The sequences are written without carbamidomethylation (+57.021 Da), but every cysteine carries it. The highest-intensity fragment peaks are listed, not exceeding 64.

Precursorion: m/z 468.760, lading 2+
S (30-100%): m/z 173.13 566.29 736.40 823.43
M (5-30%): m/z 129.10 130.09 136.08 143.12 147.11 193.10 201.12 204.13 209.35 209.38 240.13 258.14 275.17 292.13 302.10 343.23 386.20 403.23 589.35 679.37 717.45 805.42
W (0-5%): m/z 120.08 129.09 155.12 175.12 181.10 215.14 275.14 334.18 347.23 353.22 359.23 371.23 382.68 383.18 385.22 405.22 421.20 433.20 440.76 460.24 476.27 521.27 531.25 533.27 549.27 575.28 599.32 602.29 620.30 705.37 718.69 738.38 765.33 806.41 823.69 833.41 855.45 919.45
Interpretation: ISGLYQAGK
How sure: 99%
Runners-up: none close
PTMs: none
Intensity explained: 81%
Bond coverage: 8 of 8
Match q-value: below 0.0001
Order not fixed by the main ion series: none
What each peak is: 823.43 (y8), 736.40 (y7), 173.13 (a2), 566.29 (y5), 129.10 (y1-H2O), 201.12 (b2), 275.17 (y3), 240.13 (b3-H2O), 258.14 (b3), 136.08 (Y immonium), 403.23 (y4), 204.13 (y2), 292.13 (int YQ), 147.11 (y1), 386.20 (y4-NH3), 679.37 (y6), 805.42 (y8-H2O), 130.09 (y1-NH3), 343.23 (a4), 385.22 (y4-H2O), 371.23 (b4), 549.27 (y5-NH3), 334.18 (int GLY), 405.22 (int LYQ), 806.41 (y8-NH3), 353.22 (b4-H2O)

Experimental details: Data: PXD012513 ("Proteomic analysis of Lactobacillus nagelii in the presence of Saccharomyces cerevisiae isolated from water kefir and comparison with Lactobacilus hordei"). The sample: organism: Liquorilactobacillus hordei; strain: TMW 1.1822; material: whole culture cells; treatment: none (single culture); time: 10 hour; medium: water kefir medium. Digested with trypsin. Measured on Q Exactive HF (HCD).